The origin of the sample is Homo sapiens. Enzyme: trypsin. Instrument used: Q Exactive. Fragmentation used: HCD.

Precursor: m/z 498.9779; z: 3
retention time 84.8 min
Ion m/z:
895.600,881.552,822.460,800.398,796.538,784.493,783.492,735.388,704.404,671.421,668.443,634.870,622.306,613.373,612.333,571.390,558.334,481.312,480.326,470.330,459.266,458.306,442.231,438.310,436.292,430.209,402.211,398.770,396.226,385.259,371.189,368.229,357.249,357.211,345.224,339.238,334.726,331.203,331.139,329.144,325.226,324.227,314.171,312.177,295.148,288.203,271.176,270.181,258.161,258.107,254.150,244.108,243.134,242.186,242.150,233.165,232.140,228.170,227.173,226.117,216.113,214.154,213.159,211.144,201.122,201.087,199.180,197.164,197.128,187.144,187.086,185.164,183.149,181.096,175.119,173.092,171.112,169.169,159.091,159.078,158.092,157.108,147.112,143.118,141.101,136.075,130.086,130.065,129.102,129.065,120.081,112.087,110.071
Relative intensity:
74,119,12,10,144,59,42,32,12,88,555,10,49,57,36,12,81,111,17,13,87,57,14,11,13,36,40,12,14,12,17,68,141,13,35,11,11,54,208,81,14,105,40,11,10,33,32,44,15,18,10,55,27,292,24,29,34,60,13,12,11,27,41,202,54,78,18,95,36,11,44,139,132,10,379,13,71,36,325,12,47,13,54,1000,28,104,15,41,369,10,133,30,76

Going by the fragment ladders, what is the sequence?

A neutral mass of 1493.912 Da follows from the precursor at m/z 498.9779 with charge 3+.

y ions, from the C-terminus, starting at water plus a proton (19.018):
y1 175.119: +156.101 = R
y2 232.140: +57.021 = G
y3 345.224: +113.084 = L/I
y4 458.306: +113.082 = L/I
y5 571.390: +113.084 = L/I
y6 668.443: +97.053 = P
y7 796.538: +128.095 = K
y8 895.600: +99.062 = V
Whole peptide (MH+) minus the last y ion: 599.32 = a gap of unknown composition

b ions, from the N-terminus, starting at a proton (1.007):
b1 171.112: +170.105 = L/I with the terminal +57.02
b2 270.181: +99.069 = V
b3 357.211: +87.030 = S

b 357.211 plus y 895.600 differs from the neutral mass plus two protons by 243.12 = perhaps D + K, or G + W, or R + S (order unknown)

These steps get as far as [Carbamidomethyl]-LVS[gap 243.12]VKPLLLGR, leaving the gaps open. Any L could be I.

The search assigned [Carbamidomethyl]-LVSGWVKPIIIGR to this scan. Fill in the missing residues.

GW accounts for the 243.12 gap (calc. 243.101).
The peptide's calculated mass is 1493.908 Da.

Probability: 85%
Marked peaks: 175.12 -> y1, 232.14 -> y2, 345.22 -> y3, 458.31 -> y4, 571.39 -> y5, 668.44 -> y6, 334.73 -> y6²⁺, 796.54 -> y7, 398.77 -> y7²⁺, 895.60 -> y8, 613.37 -> y11²⁺, 171.11 -> b1, 270.18 -> b2, 357.21 -> b3, 157.11 -> y1-H2O, 158.09 -> y1-NH3, 396.23 -> b4-H2O, 143.12 -> a1, 242.19 -> a2, 183.15 -> int. PI-CO, 199.18 -> int. II-CO, 211.14 -> int. PI, 216.11 -> int. GW-CO, 227.17 -> int. II, 228.17 -> int. VK, 244.11 -> int. GW, 324.23 -> int. PII, 331.14 -> int. SGW, 339.24 -> int. KPI, 430.21 -> int. VSGW, 112.09 -> imm(R-NH3), 159.09 -> imm(W)